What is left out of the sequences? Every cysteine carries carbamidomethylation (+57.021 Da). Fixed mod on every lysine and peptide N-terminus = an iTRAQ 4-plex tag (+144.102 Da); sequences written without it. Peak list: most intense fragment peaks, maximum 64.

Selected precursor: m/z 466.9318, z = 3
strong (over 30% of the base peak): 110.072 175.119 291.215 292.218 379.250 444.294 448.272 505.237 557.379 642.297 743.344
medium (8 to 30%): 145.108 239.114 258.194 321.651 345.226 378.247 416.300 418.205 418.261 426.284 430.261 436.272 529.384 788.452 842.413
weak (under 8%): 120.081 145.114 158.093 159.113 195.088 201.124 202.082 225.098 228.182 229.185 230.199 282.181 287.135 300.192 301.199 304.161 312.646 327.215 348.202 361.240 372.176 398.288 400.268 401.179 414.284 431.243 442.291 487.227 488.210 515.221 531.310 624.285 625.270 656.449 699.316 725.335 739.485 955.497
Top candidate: LSVIVTHSNER
P(correct): 99%
Not ruled out: n/a
PTMs: only the fixed ones
Calculated mass: 1397.7749 Da
Precursor error: -0.9 ppm
Backbone bonds with an ion: 10 of 10
Taxon: Mus musculus
Labelled peaks: 444.294 b3 | 505.237 y4 | 110.072 imm. H | 557.379 b4 | 642.297 y5 | 743.344 y6 | 175.119 y1 | 426.284 b3-H2O | 416.300 a3 | 145.108 tag ion | 345.226 b2 | 321.651 y5(2+) | 842.413 y7 | 418.205 y3 | 239.114 TH internal | 529.384 a4 | 258.194 b1 | 656.449 b5 | 312.646 y5-H2O(2+) | 327.215 b2-H2O | 158.093 y1-NH3 | 625.270 y5-NH3 | 225.098 HS internal | 725.335 y6-H2O | 282.181 SVI-H2O internal | 488.210 y4-NH3 | 401.179 y3-NH3 | 624.285 y5-H2O | 955.497 y8 | 230.199 a1 | 372.176 y6(2+) | 487.227 y4-H2O | 202.082 SN internal | 304.161 y2 | 287.135 y2-NH3 | 201.124 VT internal | 739.485 b6-H2O | 300.192 SVI internal

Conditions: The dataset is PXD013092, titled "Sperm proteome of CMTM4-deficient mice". The biological source of the sample is Mus musculus. Recorded for this sample: material: sperm; itraq mix: Cmtm4 knockout and wild type. The enzyme used for digestion was trypsin. The peptides were measured on Q Exactive.